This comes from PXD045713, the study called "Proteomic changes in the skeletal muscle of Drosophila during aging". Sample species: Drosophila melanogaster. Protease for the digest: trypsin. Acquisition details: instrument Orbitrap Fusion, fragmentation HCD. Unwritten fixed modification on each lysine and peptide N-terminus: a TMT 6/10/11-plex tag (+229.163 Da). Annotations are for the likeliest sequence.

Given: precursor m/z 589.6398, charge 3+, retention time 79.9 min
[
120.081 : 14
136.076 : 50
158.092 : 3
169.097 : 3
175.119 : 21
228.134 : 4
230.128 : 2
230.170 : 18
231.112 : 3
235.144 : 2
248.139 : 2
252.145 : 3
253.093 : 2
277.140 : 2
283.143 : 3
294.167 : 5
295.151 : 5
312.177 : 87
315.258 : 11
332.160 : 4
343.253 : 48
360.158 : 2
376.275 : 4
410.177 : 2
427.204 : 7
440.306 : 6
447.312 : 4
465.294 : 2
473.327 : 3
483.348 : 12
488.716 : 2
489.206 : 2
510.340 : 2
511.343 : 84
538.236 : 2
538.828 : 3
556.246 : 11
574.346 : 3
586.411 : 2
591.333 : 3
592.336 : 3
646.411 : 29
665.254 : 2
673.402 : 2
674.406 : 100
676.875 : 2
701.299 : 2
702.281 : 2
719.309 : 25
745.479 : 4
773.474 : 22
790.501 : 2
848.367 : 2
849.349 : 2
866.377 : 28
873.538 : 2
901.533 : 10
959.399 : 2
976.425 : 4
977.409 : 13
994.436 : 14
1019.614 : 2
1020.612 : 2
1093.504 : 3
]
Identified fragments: [(175.12, "y(1) +R"), (312.18, "y(2) +H"), (427.20, "y(3) +D"), (556.25, "y(4) +E"), (719.31, "y(5) +Y"), (360.16, "y(5)^2"), (866.38, "y(6) +F"), (994.44, "y(7) +Q"), (1093.50, "y(8) +V"), (343.25, "b(1) +L"), (440.31, "b(2) +P"), (511.34, "b(3) +A"), (674.41, "b(4) +Y"), (773.47, "b(5) +V"), (901.53, "b(6) +Q"), (158.09, "y(1)-NH3"), (294.17, "y(2)-H2O"), (295.15, "y(2)-NH3"), (410.18, "y(3)-NH3"), (538.24, "y(4)-H2O"), (701.30, "y(5)-H2O"), (702.28, "y(5)-NH3"), (848.37, "y(6)-H2O"), (849.35, "y(6)-NH3"), (976.43, "y(7)-H2O"), (977.41, "y(7)-NH3"), (488.72, "y(7)-H2O^2"), (489.21, "y(7)-NH3^2"), (315.26, "a(1)"), (483.35, "a(3)"), (646.41, "a(4)"), (745.48, "a(5)"), (873.54, "a(6)"), (169.10, "int PA"), (228.13, "int VQ"), (253.09, "int DH"), (332.16, "int PAY"), (120.08, "imm F"), (136.08, "imm Y"), (230.17, "cleaved tag")]
Likeliest peptide: LPAYVQFYEDHR
Probability correct: 99%
Modifications: only the fixed ones; Molecular formula: C80[13C]4H120N19[15N]O22; Calculated monoisotopic mass: 1765.8991 Da; Source protein: Eukaryotic translation initiation factor 3 subunit M (eIF3m, Q7JVI3); Precursor neutral mass: 1765.898 Da; Stretches of unproven order: none